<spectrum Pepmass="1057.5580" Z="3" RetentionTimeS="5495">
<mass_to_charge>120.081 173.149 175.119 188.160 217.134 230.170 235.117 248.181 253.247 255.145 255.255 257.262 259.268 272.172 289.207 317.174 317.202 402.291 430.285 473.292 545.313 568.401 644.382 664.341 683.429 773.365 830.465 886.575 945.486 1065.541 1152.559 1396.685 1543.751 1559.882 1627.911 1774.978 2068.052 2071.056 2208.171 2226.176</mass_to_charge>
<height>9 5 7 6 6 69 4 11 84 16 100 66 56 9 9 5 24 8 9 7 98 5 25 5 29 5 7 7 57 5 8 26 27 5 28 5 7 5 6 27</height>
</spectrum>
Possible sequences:
  (tmt)-SLDVWDPLK(tmt)DFPFSNSSLSASFPR (near certain)
PTMs: a TMT 6/10/11-plex tag on the N-terminus and a TMT 6/10/11-plex tag on K9
Elemental formula: C141[13C]8H222N32[15N]2O42
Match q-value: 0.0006
Neutral mass: 3169.652 Da
Termini: one end was not made by the enzyme
Matched peaks:
175.119  y1
272.172  y2
664.341  y6
1065.541  y10
1152.559  y11
1396.685  y13
1543.751  y14
2226.176  y18
317.202  b1
430.285  b2
545.313  b3
644.382  b4
830.465  b5
945.486  b6
1627.911  b10
1774.978  b11
255.145  y2-17
2208.171  y18-18
289.207  a1
402.291  a2
473.292  internal K(tmt)D
568.401  internal PLK(tmt)
683.429  internal DPLK(tmt)
120.081  immonium F
230.170  tag ion

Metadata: In terms of species, the sample is from Lathyrus oleraceus subsp. oleraceus. Conditions of this sample: material: seed protein isolate. Digestion of the proteins employed trypsin. Instrument | Q Exactive.